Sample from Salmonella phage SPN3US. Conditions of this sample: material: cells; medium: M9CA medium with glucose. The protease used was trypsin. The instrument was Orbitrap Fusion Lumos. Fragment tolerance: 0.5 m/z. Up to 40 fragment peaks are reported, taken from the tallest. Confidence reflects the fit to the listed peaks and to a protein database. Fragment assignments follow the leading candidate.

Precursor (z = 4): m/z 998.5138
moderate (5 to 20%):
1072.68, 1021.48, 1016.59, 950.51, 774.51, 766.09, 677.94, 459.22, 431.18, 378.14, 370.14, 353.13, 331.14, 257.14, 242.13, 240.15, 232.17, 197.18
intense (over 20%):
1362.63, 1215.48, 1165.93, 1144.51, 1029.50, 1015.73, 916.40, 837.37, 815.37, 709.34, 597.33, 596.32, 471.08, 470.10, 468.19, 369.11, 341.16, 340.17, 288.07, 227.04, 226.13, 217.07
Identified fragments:
226.13 a3
232.17 y2
331.14 y3
369.11 b4
459.22 y4
470.10 b5
471.08 b5 isotope
596.32 y5
597.33 y5 isotope
709.34 y6
774.51 y14^2+
837.37 y7
950.51 y8
1015.73 y19^2+
1021.48 y9
1072.68 y20^2+
1165.93 y22^2+
1215.48 y23^2+
Ranked matches:
1) [-17.0265]-QAADTPEIQQLQQQVADNPQDAALATQLALQLHQVGR (prob. 90%)
PTMs: cyclisation to pyroglutamate on the N-terminus
Monoisotopic mass: 3990.0195 Da
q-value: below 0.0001
Precursor neutral mass: 3990.026 Da
Residues whose order the peaks leave open: Q1-D4, P6-Q14, A16-D17, P19-A23, L24-L28, G36-R37